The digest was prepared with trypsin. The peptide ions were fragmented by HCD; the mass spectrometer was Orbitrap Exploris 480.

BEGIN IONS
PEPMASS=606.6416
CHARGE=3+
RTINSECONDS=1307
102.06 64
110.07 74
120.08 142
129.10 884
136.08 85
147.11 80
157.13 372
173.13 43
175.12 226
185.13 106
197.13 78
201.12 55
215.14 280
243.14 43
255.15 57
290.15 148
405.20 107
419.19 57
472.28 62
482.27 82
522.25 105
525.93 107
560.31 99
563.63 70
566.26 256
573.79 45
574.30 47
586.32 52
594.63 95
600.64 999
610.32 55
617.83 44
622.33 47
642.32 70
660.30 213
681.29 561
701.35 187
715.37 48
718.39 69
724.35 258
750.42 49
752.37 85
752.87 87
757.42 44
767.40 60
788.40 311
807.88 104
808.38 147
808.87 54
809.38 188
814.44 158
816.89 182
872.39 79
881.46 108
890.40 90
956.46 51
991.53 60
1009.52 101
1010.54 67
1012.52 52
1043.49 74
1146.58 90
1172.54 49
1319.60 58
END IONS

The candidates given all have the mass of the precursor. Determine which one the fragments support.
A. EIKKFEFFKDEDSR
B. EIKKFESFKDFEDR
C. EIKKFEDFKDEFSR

B, namely EIKKFESFKDFEDR. Matches (b and y ions) = 9 for A, 16 for B and 9 for C.

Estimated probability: 99%
Labelled peaks: 175.12 [y1]; 290.15 [y2]; 419.19 [y3]; 566.26 [y4]; 681.29 [y5]; 809.38 [y6]; 405.20 [y6^2]; 956.46 [y7]; 1043.49 [y8]; 522.25 [y8^2]; 1172.54 [y9]; 1319.60 [y10]; 660.30 [y10^2]; 724.35 [y11^2]; 788.40 [y12^2]; 525.93 [y12^3]; 563.63 [y13^3]; 243.14 [b2]; 757.42 [b6-H2O]; 991.53 [b8-H2O]; 560.31 [b9-H2O^2]; 617.83 [b10-H2O^2]; 102.06 [a1]; 215.14 [a2]; 600.64 [p-H2O^3]; 120.08 [immonium F]
Likely co-fragmented peptide: AIEGYHHQYAEVIMR (3+), giving 185.13 [b2]; 718.39 [y6]; 808.38 [b7]; 881.46 [y7]; 1009.52 [y8]; 1146.58 [y9]